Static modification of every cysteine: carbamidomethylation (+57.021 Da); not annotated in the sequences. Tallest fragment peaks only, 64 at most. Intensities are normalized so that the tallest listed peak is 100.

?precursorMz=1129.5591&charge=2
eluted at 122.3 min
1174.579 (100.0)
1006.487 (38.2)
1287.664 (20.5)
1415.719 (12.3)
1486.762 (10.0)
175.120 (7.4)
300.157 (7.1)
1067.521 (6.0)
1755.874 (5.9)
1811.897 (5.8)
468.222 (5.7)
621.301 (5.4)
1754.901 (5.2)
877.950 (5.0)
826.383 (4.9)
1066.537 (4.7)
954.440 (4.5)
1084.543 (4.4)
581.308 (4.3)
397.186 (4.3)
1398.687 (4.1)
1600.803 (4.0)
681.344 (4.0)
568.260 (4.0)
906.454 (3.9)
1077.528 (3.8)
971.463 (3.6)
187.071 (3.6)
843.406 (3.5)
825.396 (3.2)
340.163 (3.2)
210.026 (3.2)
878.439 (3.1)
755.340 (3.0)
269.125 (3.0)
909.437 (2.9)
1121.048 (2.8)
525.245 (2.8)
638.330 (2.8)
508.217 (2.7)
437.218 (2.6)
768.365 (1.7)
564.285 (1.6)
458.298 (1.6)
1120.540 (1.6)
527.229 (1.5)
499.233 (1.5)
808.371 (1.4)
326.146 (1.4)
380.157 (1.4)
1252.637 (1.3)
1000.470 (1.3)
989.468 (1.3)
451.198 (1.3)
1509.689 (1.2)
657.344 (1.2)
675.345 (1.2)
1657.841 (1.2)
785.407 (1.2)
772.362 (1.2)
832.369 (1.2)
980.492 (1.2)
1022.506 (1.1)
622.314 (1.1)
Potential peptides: {"GELFGPGNAQLPAPPMLMFDR": "99%"}
Formula: C102H156N26O28S2 | Monoisotopic mass: 2257.1024 Da | Bonds covered: 17 of 20 | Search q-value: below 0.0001 | Observed mass: 2257.104 Da
Fragment ions: y1 175.120, b2 187.071, internal PGN 269.125, b3 300.157, internal GPGN 326.146, internal PGNA 340.163, y3 437.218, internal PGNAQ 468.222, y4 568.260, internal PGNAQL 581.308, y5 681.344, b8-17 755.340, b8 772.362, b9-18 825.396, b9-17 826.383, b9 843.406, y16^2 877.950, y17^2 906.454, y7 909.437, b10-17 954.440, b10 971.463, y8-17 989.468, y8 1006.487, b11-18 1066.537, b11-17 1067.521, y9 1077.528, b11 1084.543, prec-18^2 1120.540, prec-17^2 1121.048, y10 1174.579, b13 1252.637, y11 1287.664, y12-17 1398.687, y12 1415.719, y13 1486.762, y14 1600.803, y15 1657.841, y16 1754.901, y17 1811.897

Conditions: The enzyme used for digestion was trypsin. What were the spectra measured on? Q Exactive.